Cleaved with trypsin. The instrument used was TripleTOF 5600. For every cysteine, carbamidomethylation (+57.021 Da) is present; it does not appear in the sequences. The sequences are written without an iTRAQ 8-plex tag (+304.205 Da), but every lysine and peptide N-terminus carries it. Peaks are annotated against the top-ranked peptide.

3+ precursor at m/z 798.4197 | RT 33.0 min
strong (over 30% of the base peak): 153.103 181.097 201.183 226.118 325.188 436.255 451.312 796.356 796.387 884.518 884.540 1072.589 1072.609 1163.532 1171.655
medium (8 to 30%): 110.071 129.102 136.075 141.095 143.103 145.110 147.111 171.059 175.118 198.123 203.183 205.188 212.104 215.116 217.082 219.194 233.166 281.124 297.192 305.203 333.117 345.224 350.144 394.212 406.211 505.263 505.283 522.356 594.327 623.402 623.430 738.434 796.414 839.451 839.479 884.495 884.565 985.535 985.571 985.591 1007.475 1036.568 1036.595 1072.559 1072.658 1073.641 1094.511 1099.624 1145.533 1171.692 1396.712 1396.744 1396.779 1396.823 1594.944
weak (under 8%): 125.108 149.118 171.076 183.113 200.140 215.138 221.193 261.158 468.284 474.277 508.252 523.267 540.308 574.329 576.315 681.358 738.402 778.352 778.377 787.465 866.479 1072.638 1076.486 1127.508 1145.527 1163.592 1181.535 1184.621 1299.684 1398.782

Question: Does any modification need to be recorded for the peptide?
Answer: Negative.

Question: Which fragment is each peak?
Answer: 436.255 b1, 451.312 y1, 505.283 b2-H2O, 522.356 y2, 576.315 b3-H2O, 594.327 b3, 623.402 y3, 681.358 b4, 738.434 y4, 778.377 b5-H2O, 796.387 b5, 839.479 y5, 1007.475 b7, 1076.486 b8-H2O, 1094.511 b8, 1099.624 y7, 1163.532 b9-H2O, 1181.535 b9

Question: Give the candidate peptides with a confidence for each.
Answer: MSASDPNSSIFLTDTAK
P(correct): 0.99

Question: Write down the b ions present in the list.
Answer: b1, b3, b4, b5, b7, b8 and b9.

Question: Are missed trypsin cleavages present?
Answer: No missed cleavages.

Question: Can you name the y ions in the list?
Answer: y1, y2, y3, y4, y5 and y7.